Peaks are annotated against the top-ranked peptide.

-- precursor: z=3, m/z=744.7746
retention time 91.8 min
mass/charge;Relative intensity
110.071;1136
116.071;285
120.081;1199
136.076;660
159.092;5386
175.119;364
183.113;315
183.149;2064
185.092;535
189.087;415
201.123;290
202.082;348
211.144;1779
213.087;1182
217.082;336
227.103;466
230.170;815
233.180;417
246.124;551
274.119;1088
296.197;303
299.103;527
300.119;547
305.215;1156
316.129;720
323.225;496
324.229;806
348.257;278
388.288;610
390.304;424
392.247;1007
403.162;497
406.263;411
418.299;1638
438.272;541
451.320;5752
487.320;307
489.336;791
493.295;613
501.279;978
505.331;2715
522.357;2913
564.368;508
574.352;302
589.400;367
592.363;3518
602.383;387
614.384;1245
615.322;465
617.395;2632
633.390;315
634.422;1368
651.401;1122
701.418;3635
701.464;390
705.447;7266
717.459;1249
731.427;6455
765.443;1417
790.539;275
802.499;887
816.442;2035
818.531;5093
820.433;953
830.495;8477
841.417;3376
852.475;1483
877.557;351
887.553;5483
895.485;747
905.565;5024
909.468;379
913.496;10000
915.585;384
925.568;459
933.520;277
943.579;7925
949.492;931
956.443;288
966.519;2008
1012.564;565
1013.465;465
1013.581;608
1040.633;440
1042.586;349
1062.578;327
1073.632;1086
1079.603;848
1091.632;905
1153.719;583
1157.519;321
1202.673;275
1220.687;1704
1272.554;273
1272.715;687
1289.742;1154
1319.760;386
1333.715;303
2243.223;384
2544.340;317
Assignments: 305.215 = cleaved tag, 324.229 = int. LPI, 392.247 = b1, 438.272 = int. PILN, 451.320 = y1, 487.320 = b2-H2O, 505.331 = b2, 522.357 = y2, 602.383 = b3, 633.390 = y3-H2O, 651.401 = y3, 731.427 = b4, 765.443 = y4, 802.499 = a5, 830.495 = b5, 852.475 = y5, 915.585 = a6, 925.568 = b6-H2O, 943.579 = b6, 949.492 = y6-NH3, 966.519 = y6, 1040.633 = b7, 1062.578 = y7-NH3, 1079.603 = y7, 1153.719 = b8, 1272.715 = y9-NH3, 1289.742 = y9
Likeliest peptide: (tmtpro)-SLPEVLPILNSNEAK(tmtpro) (99%)
PTMs: a TMTpro tag on the N-terminus and a TMTpro tag on K15; Monoisotopic mass: 2231.3022 Da; Error: -0.1 ppm; Intensity explained: 35%; Bonds covered: 14 of 14; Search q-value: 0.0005; Source protein: Integrin subunit alpha 6 (Itga6, A0ABK0LL92); Location: 638-652; Organism: Rattus norvegicus; Termini: one end was not made by the enzyme; Stretches of unproven order: none

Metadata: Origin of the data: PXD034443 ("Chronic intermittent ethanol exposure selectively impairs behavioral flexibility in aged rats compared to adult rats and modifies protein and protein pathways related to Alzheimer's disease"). The biological material was derived from Rattus norvegicus. Recorded for this sample: material: hippocampus; time: young adult (8 weeks old at start); tmt mix: ethanol gavage and water gavage rats; fraction: 10. Protein digestion was performed with trypsin. Tandem mass spectra were obtained on Q Exactive HF.